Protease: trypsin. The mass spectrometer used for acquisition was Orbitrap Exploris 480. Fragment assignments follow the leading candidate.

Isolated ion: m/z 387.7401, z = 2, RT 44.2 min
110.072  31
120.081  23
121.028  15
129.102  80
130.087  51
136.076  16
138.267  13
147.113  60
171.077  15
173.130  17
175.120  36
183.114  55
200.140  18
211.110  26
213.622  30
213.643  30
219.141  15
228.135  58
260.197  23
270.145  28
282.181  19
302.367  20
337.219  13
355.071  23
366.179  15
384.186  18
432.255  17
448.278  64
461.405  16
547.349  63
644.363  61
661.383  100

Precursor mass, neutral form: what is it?
The m/z less the proton mass (1.00728), all multiplied by 2, is 773.466 Da.

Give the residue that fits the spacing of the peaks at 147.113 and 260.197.
The peaks are 113.084 apart, matching leucine or isoleucine (L/I) with residue mass 113.084.

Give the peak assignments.
y1 (147.113), y2 (260.197), y4 (448.278), y5 (547.349), y6 (661.383), b2 (228.135), y1-H2O (129.102), y1-NH3 (130.087), y6-NH3 (644.363), b2-NH3 (211.110), a2 (200.140)

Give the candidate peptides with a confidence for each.
LNVSTIK
Assignment confidence: confident
Not ruled out: n/a

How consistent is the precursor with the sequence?
By calculation the m/z is 387.7396, which means an error of +1.2 ppm.